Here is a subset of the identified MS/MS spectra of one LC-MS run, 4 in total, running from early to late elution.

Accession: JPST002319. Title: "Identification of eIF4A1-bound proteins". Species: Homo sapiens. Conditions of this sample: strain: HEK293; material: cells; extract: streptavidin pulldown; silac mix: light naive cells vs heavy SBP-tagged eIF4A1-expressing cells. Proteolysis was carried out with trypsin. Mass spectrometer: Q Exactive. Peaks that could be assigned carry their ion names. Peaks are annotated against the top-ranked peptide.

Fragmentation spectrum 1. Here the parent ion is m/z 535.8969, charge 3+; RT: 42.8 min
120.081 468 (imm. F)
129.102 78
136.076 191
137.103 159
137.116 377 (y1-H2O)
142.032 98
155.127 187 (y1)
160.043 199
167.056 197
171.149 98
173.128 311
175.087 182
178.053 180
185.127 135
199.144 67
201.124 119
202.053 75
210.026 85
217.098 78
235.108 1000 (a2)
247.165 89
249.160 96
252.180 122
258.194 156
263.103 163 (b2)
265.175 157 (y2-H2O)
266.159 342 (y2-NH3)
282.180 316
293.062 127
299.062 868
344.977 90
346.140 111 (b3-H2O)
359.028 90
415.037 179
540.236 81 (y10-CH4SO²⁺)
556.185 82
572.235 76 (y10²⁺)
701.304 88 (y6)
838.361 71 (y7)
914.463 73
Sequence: DFTVSAM(ox)HGDMDQK(+8)
Probability: 90%
Lower-ranked matches: nothing close
Mods: oxidation on M7 and a heavy SILAC label on K14 | Formula: C59[13C]6H100N16[15N]2O25S2 | Monoisotopic mass: 1604.6690 Da | Bond coverage: 5 of 13 | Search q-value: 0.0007 | Precursor neutral mass: 1604.669 Da

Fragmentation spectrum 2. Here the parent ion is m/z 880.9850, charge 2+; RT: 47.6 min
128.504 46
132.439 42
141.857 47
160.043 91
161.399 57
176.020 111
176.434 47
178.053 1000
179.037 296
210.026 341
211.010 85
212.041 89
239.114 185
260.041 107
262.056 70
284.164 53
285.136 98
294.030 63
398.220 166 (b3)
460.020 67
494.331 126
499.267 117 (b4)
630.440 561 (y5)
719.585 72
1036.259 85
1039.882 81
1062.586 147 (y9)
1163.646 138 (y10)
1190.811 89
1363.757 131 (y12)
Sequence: IFHTVTTTDDPVIR(+10)K(+8)
Probability: 90%
Lower-ranked matches: nothing close
Mods: a heavy SILAC label on R14 and a heavy SILAC label on K15 | Formula: C66[13C]12H127N15[15N]6O24 | Monoisotopic mass: 1759.9588 Da | Bond coverage: 5 of 14 | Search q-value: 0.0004 | Precursor neutral mass: 1759.955 Da

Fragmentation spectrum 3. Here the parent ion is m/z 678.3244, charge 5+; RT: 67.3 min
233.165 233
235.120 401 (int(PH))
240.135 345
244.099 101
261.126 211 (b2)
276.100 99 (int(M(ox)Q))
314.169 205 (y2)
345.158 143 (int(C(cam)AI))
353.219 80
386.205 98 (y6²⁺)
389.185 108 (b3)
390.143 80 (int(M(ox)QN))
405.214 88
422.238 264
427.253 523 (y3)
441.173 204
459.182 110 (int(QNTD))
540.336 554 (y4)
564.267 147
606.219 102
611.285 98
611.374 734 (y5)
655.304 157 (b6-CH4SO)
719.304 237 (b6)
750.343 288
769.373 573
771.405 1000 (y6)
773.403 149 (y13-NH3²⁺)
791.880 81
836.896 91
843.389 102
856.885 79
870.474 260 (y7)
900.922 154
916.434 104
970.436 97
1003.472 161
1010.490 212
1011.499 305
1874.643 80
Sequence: IM(ox)QNTDPHSQEYVEHLK(+8)DEAQVC(cam)AIIER(+10)
Probability: 90%
Lower-ranked matches: nothing close
Mods: oxidation on M2, a heavy SILAC label on K17, carbamidomethylation on C23 and a heavy SILAC label on R28 | Formula: C130[13C]12H225N35[15N]6O50S2 | Monoisotopic mass: 3386.5990 Da | Bond coverage: 9 of 27 | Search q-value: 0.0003 | Precursor neutral mass: 3386.586 Da

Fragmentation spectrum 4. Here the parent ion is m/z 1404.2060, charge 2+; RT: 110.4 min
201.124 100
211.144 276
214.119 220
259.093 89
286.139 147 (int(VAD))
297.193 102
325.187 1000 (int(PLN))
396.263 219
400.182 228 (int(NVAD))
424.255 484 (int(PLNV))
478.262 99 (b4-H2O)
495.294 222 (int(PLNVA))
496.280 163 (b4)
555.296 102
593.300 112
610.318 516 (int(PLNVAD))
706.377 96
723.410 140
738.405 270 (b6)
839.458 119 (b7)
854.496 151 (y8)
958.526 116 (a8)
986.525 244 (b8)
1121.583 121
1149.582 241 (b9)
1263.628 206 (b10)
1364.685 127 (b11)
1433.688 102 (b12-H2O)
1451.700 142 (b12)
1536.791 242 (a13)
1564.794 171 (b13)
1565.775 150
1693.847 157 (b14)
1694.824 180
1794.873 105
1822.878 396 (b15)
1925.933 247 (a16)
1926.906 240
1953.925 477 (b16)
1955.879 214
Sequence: TLR(+10)DIETFYNTSIEEMPLNVADLI
Probability: 99%
Lower-ranked matches: nothing close
Mods: a heavy SILAC label on R3 | Formula: C118[13C]6H197N25[15N]4O42S | Monoisotopic mass: 2806.3974 Da | Bond coverage: 12 of 23 | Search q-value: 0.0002 | Precursor neutral mass: 2806.397 Da